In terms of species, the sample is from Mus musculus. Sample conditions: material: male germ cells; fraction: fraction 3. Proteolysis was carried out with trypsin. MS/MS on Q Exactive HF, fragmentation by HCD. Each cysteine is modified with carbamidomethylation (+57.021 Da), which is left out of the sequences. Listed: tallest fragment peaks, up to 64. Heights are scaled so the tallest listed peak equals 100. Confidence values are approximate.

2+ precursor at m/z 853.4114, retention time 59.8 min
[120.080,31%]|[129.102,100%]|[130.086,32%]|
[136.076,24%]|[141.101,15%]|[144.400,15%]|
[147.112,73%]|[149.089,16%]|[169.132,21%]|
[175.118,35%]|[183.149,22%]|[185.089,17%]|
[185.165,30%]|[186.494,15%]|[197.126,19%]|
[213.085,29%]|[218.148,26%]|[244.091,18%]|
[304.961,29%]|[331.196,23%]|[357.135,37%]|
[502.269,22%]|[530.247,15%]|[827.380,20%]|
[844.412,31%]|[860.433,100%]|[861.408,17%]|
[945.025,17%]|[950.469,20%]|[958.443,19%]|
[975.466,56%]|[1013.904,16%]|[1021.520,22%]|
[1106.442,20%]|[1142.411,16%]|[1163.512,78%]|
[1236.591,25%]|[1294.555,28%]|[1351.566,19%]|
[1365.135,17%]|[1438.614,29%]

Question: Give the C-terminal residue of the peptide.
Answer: It is lysine (K).

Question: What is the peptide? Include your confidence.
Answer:
  PDGSLSQAAMMQSALAK (confidence 99%)

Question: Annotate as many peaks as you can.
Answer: 129.102 y1-H2O | 130.086 y1-NH3 | 147.112 y1 | 185.089 a2 | 213.085 b2 | 218.148 y2 | 357.135 b4 | 827.380 b9 | 844.412 precursor-H2O++ | 950.469 y9 | 958.443 b10 | 1021.520 y10 | 1236.591 y12

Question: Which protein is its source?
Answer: ATP-dependent RNA helicase DHX8 (Dhx8, A2A4P0), residues 492 to 508.

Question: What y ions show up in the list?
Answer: y1, y2, y9, y10 and y12.